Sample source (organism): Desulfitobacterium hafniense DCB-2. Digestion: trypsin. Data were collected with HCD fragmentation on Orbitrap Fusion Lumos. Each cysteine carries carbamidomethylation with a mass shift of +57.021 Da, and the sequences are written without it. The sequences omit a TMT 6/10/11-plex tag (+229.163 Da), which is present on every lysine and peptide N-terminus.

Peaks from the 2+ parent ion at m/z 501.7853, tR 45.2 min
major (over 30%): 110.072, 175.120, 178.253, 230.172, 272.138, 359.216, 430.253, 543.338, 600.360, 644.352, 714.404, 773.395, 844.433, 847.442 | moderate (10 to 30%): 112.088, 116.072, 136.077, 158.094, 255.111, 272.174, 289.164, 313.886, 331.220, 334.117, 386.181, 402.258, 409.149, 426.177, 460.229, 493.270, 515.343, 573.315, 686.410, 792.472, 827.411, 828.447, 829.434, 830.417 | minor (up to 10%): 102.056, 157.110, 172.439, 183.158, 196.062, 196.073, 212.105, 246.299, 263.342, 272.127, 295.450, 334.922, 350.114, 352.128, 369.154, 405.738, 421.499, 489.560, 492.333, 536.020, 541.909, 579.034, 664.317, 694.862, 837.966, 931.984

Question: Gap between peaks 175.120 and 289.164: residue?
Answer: Observed 114.044, residue mass 114.043, matched to asparagine (N).

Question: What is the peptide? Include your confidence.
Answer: EALGNNR - 0.99

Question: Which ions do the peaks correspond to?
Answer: b2 at 430.253; y1 at 175.120; tag ion at 230.172; b4 at 600.360; y6 at 644.352; b1 at 359.216; b3 at 543.338; b5 at 714.404; y2-NH3 at 272.138; a1 at 331.220; parent-NH3++ at 493.270; y1-NH3 at 158.094; b6 at 828.447; a5 at 686.410; y5 at 573.315; a2 at 402.258; a3 at 515.343; y2 at 289.164; R-NH3 immonium at 112.088; y4 at 460.229; y3-NH3 at 386.181; E immonium at 102.056; y1-H2O at 157.110